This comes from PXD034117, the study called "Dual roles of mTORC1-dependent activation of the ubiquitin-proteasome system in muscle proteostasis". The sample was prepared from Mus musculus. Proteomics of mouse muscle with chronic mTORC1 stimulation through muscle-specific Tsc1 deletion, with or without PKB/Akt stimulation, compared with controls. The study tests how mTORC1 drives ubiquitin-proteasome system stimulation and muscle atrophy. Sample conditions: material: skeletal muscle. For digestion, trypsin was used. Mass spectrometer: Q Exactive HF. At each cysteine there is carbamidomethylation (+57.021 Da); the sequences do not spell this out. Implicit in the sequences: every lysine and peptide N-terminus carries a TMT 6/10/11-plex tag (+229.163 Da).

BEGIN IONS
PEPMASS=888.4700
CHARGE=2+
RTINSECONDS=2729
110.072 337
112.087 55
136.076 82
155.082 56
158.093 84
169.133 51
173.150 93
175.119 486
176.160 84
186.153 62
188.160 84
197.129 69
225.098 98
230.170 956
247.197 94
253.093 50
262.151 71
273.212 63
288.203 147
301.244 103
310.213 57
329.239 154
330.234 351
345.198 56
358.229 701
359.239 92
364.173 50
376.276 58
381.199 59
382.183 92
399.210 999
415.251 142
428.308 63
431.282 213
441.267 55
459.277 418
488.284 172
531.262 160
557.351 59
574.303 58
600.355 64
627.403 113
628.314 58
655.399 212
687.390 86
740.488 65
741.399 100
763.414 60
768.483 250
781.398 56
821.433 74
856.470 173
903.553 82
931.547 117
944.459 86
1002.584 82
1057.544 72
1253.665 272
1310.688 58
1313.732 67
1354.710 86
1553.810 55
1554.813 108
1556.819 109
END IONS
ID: QTPVLYAM(ox)LDHSR
Reliability: 99%
Next best: none in contention
Mods: oxidation on M8
Elemental formula: C75[13C]4H127N20[15N]O23S
Calculated monoisotopic mass: 1774.9239 Da
Cleavages seen: 9 of 12
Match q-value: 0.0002
Protein match: Myelin protein P0 (Mpz, P27573)
Residues: 215-227
Taxon: Mus musculus
Observed mass: 1774.925 Da
Labelled peaks: y(3) = 399.210, whole tag = 230.170, b(1) = 358.229, y(1) = 175.119, b(2) = 459.277, a(1) = 330.234, Imm-H = 110.072, y(11)-CH4SO = 1253.665, b(5) = 768.483, a(2) = 431.282, b(4) = 655.399, p-CH4SO++ = 856.470, b(6) = 931.547, a(4) = 627.403, int. HS = 225.098, y(3)-NH3 = 382.183, y(8)-CH4SO = 944.459, y(12)-CH4SO = 1354.710, y(1)-NH3 = 158.093, Imm-Y = 136.076, a(6) = 903.553, b(7) = 1002.584, y(9)-CH4SO = 1057.544, y(2) = 262.151, int. PV = 197.129, b(10)-CH4SO = 1313.732, a(5) = 740.488, y(3)-H2O = 381.199, int. PVL = 310.213, y(7)-CH4SO = 781.398, b(2)-H2O = 441.267, Imm-R-NH3 = 112.087, int. PV-CO = 169.133, int. DH = 253.093